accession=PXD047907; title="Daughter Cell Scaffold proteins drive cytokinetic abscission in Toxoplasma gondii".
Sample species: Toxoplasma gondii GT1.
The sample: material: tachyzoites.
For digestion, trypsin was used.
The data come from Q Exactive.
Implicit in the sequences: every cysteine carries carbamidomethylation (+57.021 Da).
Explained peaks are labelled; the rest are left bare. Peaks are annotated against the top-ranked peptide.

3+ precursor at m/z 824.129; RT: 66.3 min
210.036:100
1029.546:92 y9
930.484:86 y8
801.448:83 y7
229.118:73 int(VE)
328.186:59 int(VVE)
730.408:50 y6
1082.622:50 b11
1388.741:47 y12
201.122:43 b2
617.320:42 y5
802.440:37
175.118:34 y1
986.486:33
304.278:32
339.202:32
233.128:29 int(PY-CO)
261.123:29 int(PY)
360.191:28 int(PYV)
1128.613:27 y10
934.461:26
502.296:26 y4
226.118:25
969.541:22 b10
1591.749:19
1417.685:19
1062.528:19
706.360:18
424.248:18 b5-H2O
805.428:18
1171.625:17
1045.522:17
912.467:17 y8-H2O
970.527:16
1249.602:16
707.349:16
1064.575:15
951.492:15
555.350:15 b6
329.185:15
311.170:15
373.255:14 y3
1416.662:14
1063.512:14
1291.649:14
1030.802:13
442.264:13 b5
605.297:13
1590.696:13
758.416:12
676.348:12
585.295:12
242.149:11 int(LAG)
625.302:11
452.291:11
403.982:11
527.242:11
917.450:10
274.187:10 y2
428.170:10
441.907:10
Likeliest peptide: ISLAGLTQANLPYVVEAIDEVVR
Probability: 99%
Next best: nothing close
Modified residues: none
Share of listed intensity explained: 56%
Source protein: Aspartate aminotransferase (TGGT1_248600, S7V115)
Residues: 570-592
Species: Toxoplasma gondii
Observed mass: 2469.365 Da
Residues the ladder does not order: I1-S2, L3-G5, T7-N10, P12-Y13